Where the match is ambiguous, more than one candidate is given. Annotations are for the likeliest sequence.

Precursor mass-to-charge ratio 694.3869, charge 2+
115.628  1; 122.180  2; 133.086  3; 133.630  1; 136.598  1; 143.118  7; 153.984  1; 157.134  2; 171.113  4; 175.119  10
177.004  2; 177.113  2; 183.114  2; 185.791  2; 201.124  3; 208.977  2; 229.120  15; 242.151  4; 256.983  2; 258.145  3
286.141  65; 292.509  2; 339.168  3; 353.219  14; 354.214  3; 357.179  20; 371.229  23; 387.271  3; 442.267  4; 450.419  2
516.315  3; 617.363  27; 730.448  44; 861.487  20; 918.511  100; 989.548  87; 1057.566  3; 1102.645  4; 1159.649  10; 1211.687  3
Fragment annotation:
175.12  y1 +R
387.27  y3 +VL
516.32  y4 +E
617.36  y5 +T
730.45  y6 +L
861.49  y7 +M
918.51  y8 +G
989.55  y9 +A
1159.65  y11 +GL
229.12  b2 +LD
286.14  b3 +G
201.12  a2
258.15  a3
143.12  GL-28 internal
171.11  GL internal
242.15  GLA internal
357.18  DGLA internal
Interpretation: LDGLAGMLTEVLR (very high)
Formula: C60H106N16O19S
Theoretical neutral mass: 1386.7541 Da
Mass error: +3.7 ppm
Bond coverage: 10 of 12
From protein: Intraflagellar transport protein 70B (IFT70B, Q8N4P2)
Position in protein: 379-391
Species: Homo sapiens
Order taken from the database: L1-D2, V11-L12

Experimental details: Material from Homo sapiens was analysed. Cleaved with trypsin. Which fragmentation method? HCD.